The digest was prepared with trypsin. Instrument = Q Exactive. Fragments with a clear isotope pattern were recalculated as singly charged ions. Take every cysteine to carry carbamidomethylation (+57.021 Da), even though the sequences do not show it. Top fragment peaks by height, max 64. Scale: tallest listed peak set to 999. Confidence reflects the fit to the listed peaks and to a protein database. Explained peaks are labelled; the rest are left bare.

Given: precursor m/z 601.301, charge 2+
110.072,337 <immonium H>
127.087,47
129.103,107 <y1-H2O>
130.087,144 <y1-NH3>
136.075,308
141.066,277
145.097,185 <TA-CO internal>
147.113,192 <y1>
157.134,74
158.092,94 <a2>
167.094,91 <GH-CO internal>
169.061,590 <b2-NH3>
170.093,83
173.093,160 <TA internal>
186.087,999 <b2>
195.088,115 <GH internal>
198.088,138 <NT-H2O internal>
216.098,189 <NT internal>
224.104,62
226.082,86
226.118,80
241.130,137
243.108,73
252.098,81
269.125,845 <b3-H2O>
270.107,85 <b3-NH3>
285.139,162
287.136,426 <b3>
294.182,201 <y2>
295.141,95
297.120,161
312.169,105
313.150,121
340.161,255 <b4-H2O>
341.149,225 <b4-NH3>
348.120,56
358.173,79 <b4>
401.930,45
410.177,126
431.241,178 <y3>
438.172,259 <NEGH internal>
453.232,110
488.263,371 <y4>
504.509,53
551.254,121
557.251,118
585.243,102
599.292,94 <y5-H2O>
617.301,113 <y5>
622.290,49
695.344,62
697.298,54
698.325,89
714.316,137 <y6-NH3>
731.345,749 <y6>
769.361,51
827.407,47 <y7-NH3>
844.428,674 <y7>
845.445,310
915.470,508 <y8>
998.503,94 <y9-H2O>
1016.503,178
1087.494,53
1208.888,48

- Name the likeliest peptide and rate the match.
  ANTAINEGHFK
How sure: 0.99
Other contenders: -

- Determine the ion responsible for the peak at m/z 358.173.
  It is b4 at m/z 358.173: the first 4 residues (ANTA), charge 1+.

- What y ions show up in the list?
  y1, y2, y3, y4, y5, y6, y7 and y8.